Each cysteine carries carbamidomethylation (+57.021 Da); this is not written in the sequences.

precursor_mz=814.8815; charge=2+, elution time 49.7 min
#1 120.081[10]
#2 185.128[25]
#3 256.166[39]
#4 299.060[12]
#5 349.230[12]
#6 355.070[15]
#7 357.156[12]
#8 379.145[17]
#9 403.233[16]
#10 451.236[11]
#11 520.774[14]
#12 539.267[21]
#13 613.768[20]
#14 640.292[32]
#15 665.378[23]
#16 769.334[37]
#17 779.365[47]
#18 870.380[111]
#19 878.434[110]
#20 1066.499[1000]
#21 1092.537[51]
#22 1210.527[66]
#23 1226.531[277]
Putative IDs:
  AIAFCPVTECSFAR	99%
Modifications: only the fixed ones
Elemental formula: C71H109N19O21S2
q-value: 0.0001
Protein match: Ribosomal protein S1 homologue (S1, Q70DX8)
Location: 164-177
Organism: Chlamydomonas reinhardtii
Labelled peaks: 120.081: immonium F | 185.128: b2 | 256.166: b3 | 357.156: int. CPV | 379.145: int. AFC | 403.233: b4 | 613.768: y10(2+) | 640.292: y5 | 769.334: y6 | 779.365: y13(2+) | 870.380: y7 | 1066.499: y9 | 1226.531: y10

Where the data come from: Material from Chlamydomonas reinhardtii was analysed. Sample conditions: material: cells, membrane-enriched pellet; treatment: control (UV-B blocked); time: 16 h; medium: High Salt Medium. Digestion enzyme: trypsin. Tandem mass spectra were obtained on Q Exactive HF.